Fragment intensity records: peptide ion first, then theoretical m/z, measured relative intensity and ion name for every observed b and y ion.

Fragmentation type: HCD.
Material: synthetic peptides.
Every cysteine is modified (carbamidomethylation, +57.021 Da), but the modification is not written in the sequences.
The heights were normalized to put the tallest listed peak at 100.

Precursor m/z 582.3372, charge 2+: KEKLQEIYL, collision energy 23
- 132.102 11 (y1+)
- 250.166 5 (b4++)
- 258.145 2 (b2+)
- 295.165 96 (y2+)
- 378.716 4 (b6++)
- 386.240 5 (b3+)
- 408.249 4 (y3+)
- 435.258 26 (b7++)
- 499.324 7 (b4+)
- 516.790 81 (b8++)
- 537.292 4 (y4+)
- 627.382 11 (b5+)
- 665.350 3 (y5+)
- 756.425 14 (b6+)
- 869.509 100 (b7+)
- 906.529 5 (y7+)
- 1032.572 16 (b8+)
- 1035.572 10 (y8+)

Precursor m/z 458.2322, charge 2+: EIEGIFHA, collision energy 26
- 227.114 64 (y2+)
- 243.134 20 (b2+)
- 244.137 11 (y4++)
- 272.648 3 (y5++)
- 374.182 97 (y3+)
- 393.711 4 (y7++)
- 487.266 14 (y4+)
- 544.288 100 (y5+)
- 673.330 96 (y6+)

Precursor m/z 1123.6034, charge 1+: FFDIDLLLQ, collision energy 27
- 147.076 19 (y1+)
- 260.160 29 (y2+)
- 410.171 65 (b3+)
- 523.255 27 (b4+)
- 638.282 69 (b5+)
- 751.366 99 (b6+)
- 864.450 100 (b7+)
- 977.534 30 (b8+)

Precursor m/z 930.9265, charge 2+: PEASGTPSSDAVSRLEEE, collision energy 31
- 148.060 5 (y1+)
- 227.103 36 (b2+)
- 298.140 30 (b3+)
- 385.172 14 (b4+)
- 442.193 10 (b5+)
- 543.241 21 (b6+)
- 659.810 11 (y12++)
- 675.331 8 (y5+)
- 762.363 13 (y6+)
- 857.400 7 (b17++)
- 861.431 5 (y7+)
- 929.385 5 (b10+)
- 932.468 22 (y8+)
- 1047.495 6 (y9+)
- 1099.490 4 (b12+)
- 1134.527 5 (y10+)
- 1221.559 12 (y11+)
- 1318.612 100 (y12+)
- 1419.660 7 (y13+)
- 1476.681 13 (y14+)
- 1563.713 11 (y15+)

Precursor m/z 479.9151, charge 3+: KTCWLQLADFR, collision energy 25
- 175.119 4 (y1+)
- 230.150 2 (b2+)
- 254.629 8 (y4++)
- 288.634 8 (b4++)
- 311.171 14 (y5++)
- 322.187 63 (y2+)
- 345.176 20 (b5++)
- 375.201 6 (y6++)
- 390.181 6 (b3+)
- 409.205 26 (b6++)
- 431.743 2 (y7++)
- 437.214 42 (y3+)
- 465.747 8 (b7++)
- 501.266 1 (b8++)
- 508.251 100 (y4+)
- 524.782 1 (y8++)
- 576.260 47 (b4+)
- 621.336 100 (y5+)
- 689.344 50 (b5+)
- 749.394 24 (y6+)
- 817.403 36 (b6+)
- 930.487 5 (b7+)